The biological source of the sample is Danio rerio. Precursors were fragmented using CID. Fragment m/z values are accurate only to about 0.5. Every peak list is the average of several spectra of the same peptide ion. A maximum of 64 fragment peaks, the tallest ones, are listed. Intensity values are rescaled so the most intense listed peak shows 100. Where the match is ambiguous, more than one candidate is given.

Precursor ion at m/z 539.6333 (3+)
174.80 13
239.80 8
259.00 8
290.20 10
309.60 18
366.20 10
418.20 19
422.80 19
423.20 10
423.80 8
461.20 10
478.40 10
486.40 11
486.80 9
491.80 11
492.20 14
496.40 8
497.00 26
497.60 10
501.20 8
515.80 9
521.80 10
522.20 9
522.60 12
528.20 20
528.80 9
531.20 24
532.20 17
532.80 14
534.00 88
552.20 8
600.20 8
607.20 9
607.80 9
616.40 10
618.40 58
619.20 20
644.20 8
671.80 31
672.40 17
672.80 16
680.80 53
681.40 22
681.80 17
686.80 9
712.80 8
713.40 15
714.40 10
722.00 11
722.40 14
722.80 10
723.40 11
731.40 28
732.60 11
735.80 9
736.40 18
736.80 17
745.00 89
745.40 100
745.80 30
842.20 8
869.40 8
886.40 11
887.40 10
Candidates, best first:
#1 KKEEEEIISLKDR, 0.99
PTMs: none
Chemical formula: C69H121N19O25
Share of listed intensity explained: 43%
Residues whose order the peaks leave open: none
Peak identities:
174.80 13 n/a
239.80 8 n/a
259.00 8 n/a
290.20 10 y2
309.60 18 n/a
366.20 10 y6 2+
418.20 19 y3
422.80 19 y7 2+
423.20 10 n/a
423.80 8 n/a
461.20 10 n/a
478.40 10 n/a
486.40 11 n/a
486.80 9 n/a
491.80 11 n/a
492.20 14 n/a
496.40 8 n/a
497.00 26 n/a
497.60 10 n/a
501.20 8 n/a
515.80 9 n/a
521.80 10 n/a
522.20 9 n/a
522.60 12 n/a
528.20 20 n/a
528.80 9 n/a
531.20 24 y4
532.20 17 n/a
532.80 14 n/a
534.00 88 precursor-H2O 3+
552.20 8 y9 2+
600.20 8 b10 2+ or y5-H2O
607.20 9 n/a
607.80 9 n/a
616.40 10 y10 2+
618.40 58 y5
619.20 20 n/a
644.20 8 b5
671.80 31 y11-H2O 2+
672.40 17 n/a
672.80 16 n/a
680.80 53 y11 2+
681.40 22 n/a
681.80 17 n/a
686.80 9 n/a
712.80 8 n/a
713.40 15 n/a
714.40 10 n/a
722.00 11 b12 2+
722.40 14 n/a
722.80 10 n/a
723.40 11 n/a
731.40 28 y6
732.60 11 y6 isotope
735.80 9 n/a
736.40 18 n/a
736.80 17 n/a
745.00 89 y12 2+
745.40 100 n/a
745.80 30 n/a
842.20 8 n/a
869.40 8 n/a
886.40 11 b7
887.40 10 n/a